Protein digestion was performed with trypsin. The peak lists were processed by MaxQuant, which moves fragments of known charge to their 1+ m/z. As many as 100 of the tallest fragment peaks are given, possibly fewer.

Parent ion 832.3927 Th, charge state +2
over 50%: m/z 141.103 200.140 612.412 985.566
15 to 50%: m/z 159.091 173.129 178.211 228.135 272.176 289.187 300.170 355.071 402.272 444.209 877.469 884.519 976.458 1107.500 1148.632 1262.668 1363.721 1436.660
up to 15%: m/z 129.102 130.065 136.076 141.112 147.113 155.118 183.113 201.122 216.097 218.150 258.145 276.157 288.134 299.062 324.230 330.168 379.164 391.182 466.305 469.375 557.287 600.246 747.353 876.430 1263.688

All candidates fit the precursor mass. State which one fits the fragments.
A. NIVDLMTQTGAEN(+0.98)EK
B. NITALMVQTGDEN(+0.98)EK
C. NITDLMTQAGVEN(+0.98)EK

Answer: C

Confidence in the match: 99%
Fragment assignments: 129.102 y1-H2O | 147.113 y1 | 200.140 a2 | 228.135 b2 | 258.145 y2-H2O | 276.157 y2 | 330.168 int ITD | 391.182 y3 | 444.209 b4 | 747.353 y7 | 976.458 y9 | 1107.500 y10 | 1436.660 y13